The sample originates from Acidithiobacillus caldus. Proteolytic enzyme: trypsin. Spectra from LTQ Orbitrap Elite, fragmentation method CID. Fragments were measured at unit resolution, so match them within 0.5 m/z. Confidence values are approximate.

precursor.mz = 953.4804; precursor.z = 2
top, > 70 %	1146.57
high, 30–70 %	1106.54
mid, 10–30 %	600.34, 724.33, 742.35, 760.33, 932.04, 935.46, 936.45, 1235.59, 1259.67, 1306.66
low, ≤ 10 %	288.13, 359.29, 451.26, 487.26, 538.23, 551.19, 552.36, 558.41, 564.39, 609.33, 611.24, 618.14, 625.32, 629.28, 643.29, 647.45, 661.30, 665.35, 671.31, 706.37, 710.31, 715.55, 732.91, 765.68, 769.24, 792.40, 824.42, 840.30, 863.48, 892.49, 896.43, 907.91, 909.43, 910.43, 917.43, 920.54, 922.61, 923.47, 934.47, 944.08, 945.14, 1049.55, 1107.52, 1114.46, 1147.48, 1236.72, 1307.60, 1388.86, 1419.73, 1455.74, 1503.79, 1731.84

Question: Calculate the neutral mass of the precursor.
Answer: From (m/z − 1.00728) × 2 we get 1904.946 Da.

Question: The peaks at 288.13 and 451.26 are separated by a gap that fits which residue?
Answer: Peak-to-peak difference 163.13; matches tyrosine (Y), residue mass 163.06.

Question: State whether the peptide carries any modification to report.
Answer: No, none.

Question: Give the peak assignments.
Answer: y10 at 1146.57, b7 at 760.33, y11 at 1259.67, b7-H2O at 742.35, y10 13C at 1147.48, y8 at 920.54, y6 at 792.40, y3 at 451.26, y2 at 288.13, b11 at 1114.46, b16 at 1731.84, y4 at 564.39, y7 at 863.48, y13 at 1503.79, y5-NH3 at 661.30, b6-H2O at 629.28, y9 at 1049.55, b14 at 1455.74

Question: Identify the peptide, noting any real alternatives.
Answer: VTTTDELPEGANNLYLR
Confidence in the match: 0.90

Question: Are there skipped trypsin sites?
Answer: Zero.

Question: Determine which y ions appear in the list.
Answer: y2, y3, y4, y6, y7, y8, y9, y10, y11 and y13.